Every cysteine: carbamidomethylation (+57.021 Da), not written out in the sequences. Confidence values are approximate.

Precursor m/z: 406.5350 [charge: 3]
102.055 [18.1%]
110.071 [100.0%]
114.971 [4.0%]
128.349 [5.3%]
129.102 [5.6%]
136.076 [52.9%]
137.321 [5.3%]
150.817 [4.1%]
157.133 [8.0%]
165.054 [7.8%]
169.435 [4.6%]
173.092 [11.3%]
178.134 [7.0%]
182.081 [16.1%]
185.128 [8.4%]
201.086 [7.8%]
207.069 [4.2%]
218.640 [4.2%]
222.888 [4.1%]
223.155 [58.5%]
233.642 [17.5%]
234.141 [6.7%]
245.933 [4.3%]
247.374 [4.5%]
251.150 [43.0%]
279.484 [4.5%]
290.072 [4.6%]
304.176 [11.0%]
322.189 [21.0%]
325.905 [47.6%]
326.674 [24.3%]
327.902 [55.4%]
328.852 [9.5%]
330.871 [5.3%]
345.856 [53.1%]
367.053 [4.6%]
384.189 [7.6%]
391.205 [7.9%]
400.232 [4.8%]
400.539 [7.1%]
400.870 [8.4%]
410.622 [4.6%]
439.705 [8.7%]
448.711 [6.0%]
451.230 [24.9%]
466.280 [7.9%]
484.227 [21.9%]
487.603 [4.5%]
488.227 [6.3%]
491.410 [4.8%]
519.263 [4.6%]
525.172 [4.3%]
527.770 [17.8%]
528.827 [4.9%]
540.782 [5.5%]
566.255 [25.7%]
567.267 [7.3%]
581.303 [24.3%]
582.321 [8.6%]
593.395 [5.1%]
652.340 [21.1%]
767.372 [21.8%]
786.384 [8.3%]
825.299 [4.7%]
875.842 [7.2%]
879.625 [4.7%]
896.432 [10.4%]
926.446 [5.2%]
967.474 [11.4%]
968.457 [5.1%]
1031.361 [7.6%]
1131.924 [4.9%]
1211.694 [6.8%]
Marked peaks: 182.081 is y1; 466.280 is y3; 233.642 is y3^2; 581.303 is y4; 652.340 is y5; 326.674 is y5^2; 767.372 is y6; 384.189 is y6^2; 448.711 is y7^2; 484.227 is y8^2; 251.150 is b2; 322.189 is b3; 451.230 is b4; 566.255 is b5; 439.705 is y7-18^2; 304.176 is b3-18; 223.155 is a2; 157.133 is internal IA-28; 173.092 is internal AE-28; 185.128 is internal IA; 201.086 is internal AE; 400.232 is internal DRK; 102.055 is E immonium; 110.071 is H immonium; 136.076 is Y immonium
Best match: HIAEDADRKY
Certainty: 99%
Chemical formula: C52H80N16O18
Precursor error: -0.4 ppm
Explained intensity: 57%
Bond coverage: 7 of 9
Source protein: Tropomyosin alpha-1 chain (TPM1, P09493)
Location: 153-162
Taxon: Homo sapiens
Measured neutral mass: 1216.583 Da

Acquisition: Organism of origin: Homo sapiens. Precursors were fragmented using HCD.